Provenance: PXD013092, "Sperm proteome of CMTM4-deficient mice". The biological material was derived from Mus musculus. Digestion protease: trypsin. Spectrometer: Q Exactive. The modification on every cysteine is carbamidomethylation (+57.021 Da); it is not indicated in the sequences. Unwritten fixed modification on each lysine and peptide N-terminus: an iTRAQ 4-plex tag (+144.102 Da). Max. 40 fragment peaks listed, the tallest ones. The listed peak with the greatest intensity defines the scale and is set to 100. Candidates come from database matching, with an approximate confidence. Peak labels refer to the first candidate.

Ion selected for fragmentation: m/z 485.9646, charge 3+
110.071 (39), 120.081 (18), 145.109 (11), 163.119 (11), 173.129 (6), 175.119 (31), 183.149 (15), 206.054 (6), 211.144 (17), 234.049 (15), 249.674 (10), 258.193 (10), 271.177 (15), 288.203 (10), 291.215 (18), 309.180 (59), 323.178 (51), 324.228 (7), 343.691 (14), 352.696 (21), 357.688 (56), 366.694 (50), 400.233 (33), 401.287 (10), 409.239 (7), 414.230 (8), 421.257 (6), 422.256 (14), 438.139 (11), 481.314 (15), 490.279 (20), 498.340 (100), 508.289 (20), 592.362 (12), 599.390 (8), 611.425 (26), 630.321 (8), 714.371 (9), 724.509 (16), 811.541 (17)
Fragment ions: immonium H 110.071, cleaved tag 145.109, y1 175.119, LP-CO internal 183.149, LP internal 211.144, y4^2 249.674, b1 258.193, y2-NH3 271.177, y2 288.203, b4^2 323.178, LLP internal 324.228, b5-H2O^2 357.688, b5^2 366.694, y3 401.287, b6-H2O^2 414.230, b2 421.257, y4-NH3 481.314, b3-H2O 490.279, y4 498.340, b3 508.289, y5 611.425, b5-H2O 714.371, y6 724.509, y7 811.541
Potential peptides:
1. IYSHSLLPIIR (high, 99%)
Formula: C66[13C]3H114N17[15N]O16
Theoretical neutral mass: 1454.8731 Da
Precursor mass error: -0.8 ppm
Backbone bonds with an ion: 10 of 10
Order taken from the database: none